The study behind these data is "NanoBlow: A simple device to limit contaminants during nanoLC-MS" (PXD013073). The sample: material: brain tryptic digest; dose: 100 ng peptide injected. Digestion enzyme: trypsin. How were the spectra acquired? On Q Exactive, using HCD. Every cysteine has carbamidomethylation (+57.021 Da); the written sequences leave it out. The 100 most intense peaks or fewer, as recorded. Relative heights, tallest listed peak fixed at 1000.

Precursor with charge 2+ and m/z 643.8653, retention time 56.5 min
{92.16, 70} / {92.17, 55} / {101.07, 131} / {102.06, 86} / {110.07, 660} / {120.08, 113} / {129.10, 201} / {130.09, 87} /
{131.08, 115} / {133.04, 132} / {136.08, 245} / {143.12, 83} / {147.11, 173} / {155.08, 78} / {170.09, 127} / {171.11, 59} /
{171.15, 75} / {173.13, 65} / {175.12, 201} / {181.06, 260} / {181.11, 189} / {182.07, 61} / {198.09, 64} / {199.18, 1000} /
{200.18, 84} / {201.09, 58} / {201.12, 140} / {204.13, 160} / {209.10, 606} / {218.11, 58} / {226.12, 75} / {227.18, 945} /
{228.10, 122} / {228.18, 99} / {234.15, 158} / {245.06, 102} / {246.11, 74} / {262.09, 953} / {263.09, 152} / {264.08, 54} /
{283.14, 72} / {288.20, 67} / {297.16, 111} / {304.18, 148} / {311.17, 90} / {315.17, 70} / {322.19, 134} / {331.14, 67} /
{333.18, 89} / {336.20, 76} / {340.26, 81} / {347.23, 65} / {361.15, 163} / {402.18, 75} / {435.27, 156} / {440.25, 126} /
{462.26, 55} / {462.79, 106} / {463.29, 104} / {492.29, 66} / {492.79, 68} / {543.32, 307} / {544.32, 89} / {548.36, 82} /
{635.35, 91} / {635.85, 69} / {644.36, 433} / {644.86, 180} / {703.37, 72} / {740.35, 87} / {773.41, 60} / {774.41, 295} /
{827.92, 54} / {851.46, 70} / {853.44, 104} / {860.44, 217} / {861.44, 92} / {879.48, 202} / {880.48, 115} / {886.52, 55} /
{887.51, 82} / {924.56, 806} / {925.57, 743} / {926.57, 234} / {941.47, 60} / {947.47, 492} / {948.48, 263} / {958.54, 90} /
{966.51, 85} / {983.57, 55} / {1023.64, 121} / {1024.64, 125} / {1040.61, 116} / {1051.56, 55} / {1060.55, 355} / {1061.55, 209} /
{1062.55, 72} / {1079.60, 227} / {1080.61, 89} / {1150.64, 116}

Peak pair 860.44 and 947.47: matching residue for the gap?
Delta = 87.03; match: serine (S) (residue mass 87.03).

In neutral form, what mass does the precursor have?
Result 1285.716 Da; calc: (m/z − 1.00728) × 2.

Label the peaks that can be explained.
- y1, 147.11
- y2, 204.13
- y3, 333.18
- y5, 543.32
- y7, 773.41
- y8, 860.44
- y9, 947.47
- y10, 1060.55
- b2, 227.18
- b3, 340.26
- y1-H2O, 129.10
- y1-NH3, 130.09
- y3-H2O, 315.17
- a2, 199.18
- precursor-NH3²⁺, 635.35
- E immonium, 102.06
- a2+i, 200.18
- b2+i, 228.18
- y5+i, 544.32
- precursor-NH3²⁺+i, 635.85
- y8+i, 861.44
- y9+i, 948.48
- y10+i, 1061.55

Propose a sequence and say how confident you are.
LLLSSETPIEGK
Estimated confidence: 0.99

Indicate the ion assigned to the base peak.
At m/z 199.18 the ion is a2, which denotes the first 2 residues (LL), charge 1+, minus CO.